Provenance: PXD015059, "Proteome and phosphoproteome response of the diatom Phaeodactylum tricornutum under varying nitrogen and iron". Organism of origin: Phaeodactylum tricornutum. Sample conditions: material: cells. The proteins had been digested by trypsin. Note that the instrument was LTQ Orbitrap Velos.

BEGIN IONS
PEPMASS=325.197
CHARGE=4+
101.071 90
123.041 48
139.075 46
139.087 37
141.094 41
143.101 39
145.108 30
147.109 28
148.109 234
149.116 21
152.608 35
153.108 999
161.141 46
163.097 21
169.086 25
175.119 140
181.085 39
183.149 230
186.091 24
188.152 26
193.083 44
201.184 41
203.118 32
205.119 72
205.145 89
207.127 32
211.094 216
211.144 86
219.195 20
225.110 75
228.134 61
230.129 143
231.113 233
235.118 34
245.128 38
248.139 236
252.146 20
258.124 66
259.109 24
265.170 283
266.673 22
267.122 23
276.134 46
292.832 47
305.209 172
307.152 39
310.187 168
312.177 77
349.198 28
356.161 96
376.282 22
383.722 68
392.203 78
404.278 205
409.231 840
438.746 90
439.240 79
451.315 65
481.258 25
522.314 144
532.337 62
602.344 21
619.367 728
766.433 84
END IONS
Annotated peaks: 175.119 (y(1) +R), 312.177 (y(2) +H), 409.231 (y(3) +P), 205.119 (y(3)++), 522.314 (y(4) +L), 619.367 (y(5) +P), 310.187 (y(5)++), 207.127 (y(5)+++), 766.433 (y(6) +F), 383.722 (y(6)++), 404.278 (b(1) +[iTRAQ8plex]-V), 532.337 (b(2) +Q), 392.203 (y(3)-NH3), 602.344 (y(5)-NH3), 439.240 (y(7)-NH3++), 376.282 (a(1)), 101.071 (imm. Q)
Proposed peptide: [iTRAQ8plex]-VQFPLPHR
Conf.: confident
PTMs: an iTRAQ 8-plex tag on the N-terminus
Molecular formula: C54[13C]7H96N17[15N]O13
Share of listed intensity explained: 40%
Residues whose order the peaks leave open: none